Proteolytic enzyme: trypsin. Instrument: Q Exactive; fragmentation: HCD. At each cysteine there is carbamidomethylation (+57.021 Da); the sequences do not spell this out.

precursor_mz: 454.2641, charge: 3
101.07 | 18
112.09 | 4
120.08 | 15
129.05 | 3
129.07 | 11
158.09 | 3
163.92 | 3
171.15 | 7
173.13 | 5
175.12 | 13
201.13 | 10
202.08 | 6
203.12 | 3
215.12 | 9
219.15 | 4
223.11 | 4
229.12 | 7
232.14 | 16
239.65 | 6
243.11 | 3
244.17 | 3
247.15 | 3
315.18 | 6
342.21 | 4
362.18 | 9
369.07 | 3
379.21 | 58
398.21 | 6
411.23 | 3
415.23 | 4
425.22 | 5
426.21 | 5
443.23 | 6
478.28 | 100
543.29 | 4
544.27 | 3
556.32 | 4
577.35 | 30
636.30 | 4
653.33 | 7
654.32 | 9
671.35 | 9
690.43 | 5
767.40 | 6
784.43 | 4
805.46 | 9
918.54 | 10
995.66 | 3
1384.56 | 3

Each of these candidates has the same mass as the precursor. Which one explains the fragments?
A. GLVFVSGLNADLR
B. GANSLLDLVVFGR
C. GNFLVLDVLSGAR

It is B, GANSLLDLVVFGR.

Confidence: 0.99
Fragment assignments:
- y4, 478.28
- y3, 379.21
- y5, 577.35
- a2, 101.07
- y2, 232.14
- immonium F, 120.08
- y1, 175.12
- b2, 129.07
- int. SL, 201.13
- y8, 918.54
- y3-NH3, 362.18
- a3, 215.12
- y7, 805.46
- b7, 671.35
- b7-NH3, 654.32
- int. LD, 229.12
- b7-H2O, 653.33
- y4 2+, 239.65
- b5, 443.23
- b8-NH3, 767.40
- int. NS, 202.08
- int. SL-CO, 173.13
- b5-H2O, 425.22
- y6, 690.43
- b5-NH3, 426.21
- immonium R-NH3, 112.09
- a5, 415.23
- b6, 556.32
- b8, 784.43
- int. VF-CO, 219.15
- y1-NH3, 158.09
- int. VF, 247.15
- b3, 243.11